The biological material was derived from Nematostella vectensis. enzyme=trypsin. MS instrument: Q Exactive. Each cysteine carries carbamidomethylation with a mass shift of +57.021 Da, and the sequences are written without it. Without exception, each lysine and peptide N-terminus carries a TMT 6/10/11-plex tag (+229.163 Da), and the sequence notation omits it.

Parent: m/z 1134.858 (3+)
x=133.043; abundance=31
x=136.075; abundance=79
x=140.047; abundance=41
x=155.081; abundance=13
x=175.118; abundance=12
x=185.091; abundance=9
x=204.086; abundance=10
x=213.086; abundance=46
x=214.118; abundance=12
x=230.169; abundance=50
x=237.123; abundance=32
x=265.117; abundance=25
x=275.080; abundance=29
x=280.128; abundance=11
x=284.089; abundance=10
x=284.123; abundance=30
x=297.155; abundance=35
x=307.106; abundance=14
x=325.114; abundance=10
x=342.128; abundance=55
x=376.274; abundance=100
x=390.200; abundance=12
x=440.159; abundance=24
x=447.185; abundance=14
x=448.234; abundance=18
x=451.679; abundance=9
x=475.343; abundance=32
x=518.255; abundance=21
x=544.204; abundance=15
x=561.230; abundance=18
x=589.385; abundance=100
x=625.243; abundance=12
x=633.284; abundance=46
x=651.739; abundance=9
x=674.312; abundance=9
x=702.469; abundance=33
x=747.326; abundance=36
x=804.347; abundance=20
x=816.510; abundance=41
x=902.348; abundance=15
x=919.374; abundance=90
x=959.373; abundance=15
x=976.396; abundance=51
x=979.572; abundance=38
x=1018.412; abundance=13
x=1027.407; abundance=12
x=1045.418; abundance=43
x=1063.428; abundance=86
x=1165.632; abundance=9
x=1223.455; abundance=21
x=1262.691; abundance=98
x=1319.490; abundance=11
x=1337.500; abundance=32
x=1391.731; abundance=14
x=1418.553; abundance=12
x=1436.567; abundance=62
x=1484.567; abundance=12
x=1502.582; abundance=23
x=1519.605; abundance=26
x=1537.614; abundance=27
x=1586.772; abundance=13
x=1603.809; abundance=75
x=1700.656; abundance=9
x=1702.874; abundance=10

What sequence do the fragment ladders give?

Converting the precursor at m/z 1134.858 (3+) to neutral mass gives 3401.552 Da.

y ladder as read from the C-terminus, with water plus a proton (19.018) as the base:
y1 376.274: +357.256 = K(+229.16)
y2 475.343: +99.069 = V
y3 589.385: +114.042 = N
y4 702.469: +113.084 = L/I
y5 816.510: +114.041 = N
y6 979.572: +163.062 = Y
y? 1165.632: +186.060 = maybe W, or A + D, or E + G; order not shown
y? 1262.691: +97.059 = P
y? 1391.731: +129.040 = E
y? 1603.809: +212.078 = maybe D + P; order not shown
y? 1702.874: +99.065 = V
Delta mass, final y ion to intact peptide (MH+): 1699.69 = a stretch that the mass alone does not identify

b ladder from the N-terminus, baseline proton = 1.007:
b1 390.200: +389.193 = C(+57.02) with the terminal +229.16
b2 518.255: +128.055 = Q
b3 633.284: +115.029 = D
b4 747.326: +114.042 = N
b5 804.347: +57.021 = G
b6 919.374: +115.027 = D
b7 976.396: +57.022 = G
b8 1063.428: +87.032 = S
b9 1223.455: +160.027 = C(+57.02)
b10 1337.500: +114.045 = N
b11 1436.567: +99.067 = V
b12 1537.614: +101.047 = T

The complement of y 1702.874 lies 163.08 from b 1537.614: Y

Combined: CQDNGDGSCNVTYV<gap 212.078>EP<gap 186.060>YNLNVK. These steps give only the mass of each gap. Each L may be isoleucine.

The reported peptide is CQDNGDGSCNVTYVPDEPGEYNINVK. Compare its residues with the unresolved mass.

PD accounts for the 212.078 gap (calc. 212.080).
GE accounts for the 186.060 gap (calc. 186.064).
Its calculated mass is 3401.555 Da, and the precursor gives 3401.552.

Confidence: 99%
Marked peaks: 133.043 is imm(C(cam)), 136.075 is imm(Y), 155.081 is int. PG, 185.091 is int. PD-28, 213.086 is int. PD, 214.118 is int. NV, 230.169 is cleaved tag, 237.123 is int. TY-28, 265.117 is int. TY, 275.080 is int. CN, 284.123 is int. EPG, 342.128 is int. PDE, 376.274 is y1, 390.200 is b1, 447.185 is int. PGEY, 475.343 is y2, 518.255 is b2, 561.230 is int. PGEYN, 589.385 is y3, 625.243 is int. PDEPGE, 633.284 is b3, 674.312 is int. PGEYNI, 702.469 is y4, 747.326 is b4, 804.347 is b5, 816.510 is y5, 902.348 is b6-17, 919.374 is b6, 959.373 is b7-17, 976.396 is b7, 979.572 is y6, 1045.418 is b8-18, 1063.428 is b8, 1165.632 is y8, 1223.455 is b9, 1262.691 is y9, 1319.490 is b10-18, 1337.500 is b10, 1391.731 is y10, 1418.553 is b11-18, 1436.567 is b11, 1519.605 is b12-18, 1537.614 is b12, 1586.772 is y12-17, 1603.809 is y12, 1702.874 is y13